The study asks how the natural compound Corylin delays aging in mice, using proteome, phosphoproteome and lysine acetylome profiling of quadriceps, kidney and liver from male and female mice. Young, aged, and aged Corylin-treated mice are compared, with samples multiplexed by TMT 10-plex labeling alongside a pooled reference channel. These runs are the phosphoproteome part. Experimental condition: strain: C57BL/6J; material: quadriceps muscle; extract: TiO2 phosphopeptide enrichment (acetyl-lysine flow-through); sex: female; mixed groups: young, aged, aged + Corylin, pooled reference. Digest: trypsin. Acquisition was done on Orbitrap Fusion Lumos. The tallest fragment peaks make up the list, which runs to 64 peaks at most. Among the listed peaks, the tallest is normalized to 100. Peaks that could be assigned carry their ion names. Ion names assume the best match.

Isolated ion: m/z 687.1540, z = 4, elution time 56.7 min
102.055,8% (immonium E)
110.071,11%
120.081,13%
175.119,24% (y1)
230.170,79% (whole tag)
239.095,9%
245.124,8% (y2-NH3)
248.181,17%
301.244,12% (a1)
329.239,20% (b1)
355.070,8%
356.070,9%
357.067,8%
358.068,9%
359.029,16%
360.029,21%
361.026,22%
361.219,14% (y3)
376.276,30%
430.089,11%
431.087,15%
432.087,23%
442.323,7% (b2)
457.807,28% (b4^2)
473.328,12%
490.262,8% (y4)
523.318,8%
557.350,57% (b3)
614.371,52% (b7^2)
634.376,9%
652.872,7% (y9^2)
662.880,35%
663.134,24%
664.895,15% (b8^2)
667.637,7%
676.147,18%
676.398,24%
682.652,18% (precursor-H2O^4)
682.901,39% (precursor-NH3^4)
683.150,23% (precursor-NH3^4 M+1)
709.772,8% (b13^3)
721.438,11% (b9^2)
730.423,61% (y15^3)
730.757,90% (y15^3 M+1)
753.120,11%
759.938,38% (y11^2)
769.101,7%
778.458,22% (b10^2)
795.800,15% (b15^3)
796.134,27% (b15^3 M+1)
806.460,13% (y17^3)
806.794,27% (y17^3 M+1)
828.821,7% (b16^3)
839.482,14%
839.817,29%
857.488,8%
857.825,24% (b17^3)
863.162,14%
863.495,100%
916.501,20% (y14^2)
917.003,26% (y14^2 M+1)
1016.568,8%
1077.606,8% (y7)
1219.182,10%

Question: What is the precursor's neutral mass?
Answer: That works out to 2744.587 Da: (m/z − 1.00728) × 4.

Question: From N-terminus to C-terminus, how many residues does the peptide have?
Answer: The peptide has 18 residues.

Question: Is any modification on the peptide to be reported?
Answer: Yes. The peptide carries the following: a TMT 6/10/11-plex tag on the N-terminus, a TMT 6/10/11-plex tag on K4 and a TMT 6/10/11-plex tag on K13.

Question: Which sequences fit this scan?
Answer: (tmt)-VIDK(tmt)PTDTLNITK(tmt)EEVSR (almost certain, 99%)

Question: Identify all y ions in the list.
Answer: y1, y3, y4, y7, y9, y11, y14, y15 and y17.